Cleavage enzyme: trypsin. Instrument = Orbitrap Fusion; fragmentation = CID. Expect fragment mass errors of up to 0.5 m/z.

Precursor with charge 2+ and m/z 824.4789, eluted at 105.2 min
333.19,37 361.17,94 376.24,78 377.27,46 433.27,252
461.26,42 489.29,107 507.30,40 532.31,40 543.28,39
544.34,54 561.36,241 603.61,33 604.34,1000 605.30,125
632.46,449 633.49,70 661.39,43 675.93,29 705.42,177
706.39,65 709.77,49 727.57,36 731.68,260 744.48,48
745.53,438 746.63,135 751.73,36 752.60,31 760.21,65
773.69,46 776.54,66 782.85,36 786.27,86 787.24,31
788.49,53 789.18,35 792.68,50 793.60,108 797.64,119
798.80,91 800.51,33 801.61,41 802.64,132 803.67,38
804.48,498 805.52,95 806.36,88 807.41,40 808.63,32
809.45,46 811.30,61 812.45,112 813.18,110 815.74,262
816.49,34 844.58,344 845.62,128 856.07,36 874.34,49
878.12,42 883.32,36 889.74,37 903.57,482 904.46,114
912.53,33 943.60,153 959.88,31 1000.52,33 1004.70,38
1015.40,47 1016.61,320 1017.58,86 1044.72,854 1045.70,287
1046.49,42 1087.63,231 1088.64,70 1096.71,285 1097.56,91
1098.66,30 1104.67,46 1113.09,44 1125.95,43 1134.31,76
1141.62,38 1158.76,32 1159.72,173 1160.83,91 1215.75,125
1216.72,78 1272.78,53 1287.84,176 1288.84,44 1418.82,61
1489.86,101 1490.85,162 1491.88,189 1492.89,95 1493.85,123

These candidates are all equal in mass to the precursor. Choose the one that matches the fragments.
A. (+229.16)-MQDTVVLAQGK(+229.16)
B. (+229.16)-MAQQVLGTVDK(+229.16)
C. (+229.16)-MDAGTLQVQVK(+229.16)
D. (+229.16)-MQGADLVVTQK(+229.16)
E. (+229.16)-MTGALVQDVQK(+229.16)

Best fit: A

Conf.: high
Labelled peaks: a1+ = 333.19, b1+ = 361.17, y1+ = 376.24, y2+ = 433.27, a2+ = 461.26, b2+ = 489.29, y3-NH3+ = 544.34, y3+ = 561.36, b3+ = 604.34, b3+ M+1 = 605.30, y4+ = 632.46, y4+ M+1 = 633.49, b4+ = 705.42, b4+ M+1 = 706.39, y5+ = 745.53, y5+ M+1 = 746.63, b5+ = 804.48, b5+ M+1 = 805.52, prec-H2O++ = 815.74, y6+ = 844.58, y6+ M+1 = 845.62, b6+ = 903.57, b6+ M+1 = 904.46, y7+ = 943.60, b7+ = 1016.61, b7+ M+1 = 1017.58, y8+ = 1044.72, y8+ M+1 = 1045.70, b8+ = 1087.63, b8+ M+1 = 1088.64, y9+ = 1159.72, y9+ M+1 = 1160.83, b9+ = 1215.75, b9+ M+1 = 1216.72, b10+ = 1272.78, y10+ = 1287.84, y10+ M+1 = 1288.84